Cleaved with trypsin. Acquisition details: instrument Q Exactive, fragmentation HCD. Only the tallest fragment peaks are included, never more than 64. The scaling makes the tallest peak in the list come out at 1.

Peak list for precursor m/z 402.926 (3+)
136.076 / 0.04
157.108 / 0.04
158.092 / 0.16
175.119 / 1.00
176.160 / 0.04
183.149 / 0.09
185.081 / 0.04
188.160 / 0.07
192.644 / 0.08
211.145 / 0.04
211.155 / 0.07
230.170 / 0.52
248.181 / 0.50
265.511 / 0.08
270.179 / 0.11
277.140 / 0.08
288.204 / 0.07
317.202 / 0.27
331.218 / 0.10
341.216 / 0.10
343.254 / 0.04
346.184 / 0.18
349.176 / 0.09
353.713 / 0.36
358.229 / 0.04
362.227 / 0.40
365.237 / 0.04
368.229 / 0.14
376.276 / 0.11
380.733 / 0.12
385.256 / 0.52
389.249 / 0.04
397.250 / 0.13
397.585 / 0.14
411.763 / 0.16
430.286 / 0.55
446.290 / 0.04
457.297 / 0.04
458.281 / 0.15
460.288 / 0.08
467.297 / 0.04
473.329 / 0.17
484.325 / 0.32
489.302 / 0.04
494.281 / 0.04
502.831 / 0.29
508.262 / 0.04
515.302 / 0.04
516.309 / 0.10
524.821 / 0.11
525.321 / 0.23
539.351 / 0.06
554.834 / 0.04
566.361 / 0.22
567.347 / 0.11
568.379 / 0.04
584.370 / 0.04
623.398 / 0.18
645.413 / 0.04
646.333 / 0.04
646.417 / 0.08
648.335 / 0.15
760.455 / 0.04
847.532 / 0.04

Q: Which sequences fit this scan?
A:
1. [TMT6plex]-SLHRVPLR [99%]

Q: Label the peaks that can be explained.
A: 175.119 -> y1 | 430.286 -> b2 | 230.170 -> cleaved tag | 385.256 -> y3 | 362.227 -> b4^2 | 353.713 -> b4-NH3^2 | 484.325 -> y4 | 317.202 -> b1 | 623.398 -> y5-NH3 | 158.092 -> y1-NH3 | 411.763 -> b5^2 | 368.229 -> y3-NH3 | 397.585 -> prec-NH3^3 isotope | 397.250 -> prec-NH3^3 | 380.733 -> y6-NH3^2 | 567.347 -> b3 | 183.149 -> PL-CO internal | 460.288 -> b6^2 | 288.204 -> y2 | 539.351 -> a3 | 211.145 -> PL internal | 467.297 -> y4-NH3 | 157.108 -> y1-H2O | 389.249 -> y6^2 | 760.455 -> y6-NH3

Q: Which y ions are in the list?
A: y1, y2, y3, y4 and y6.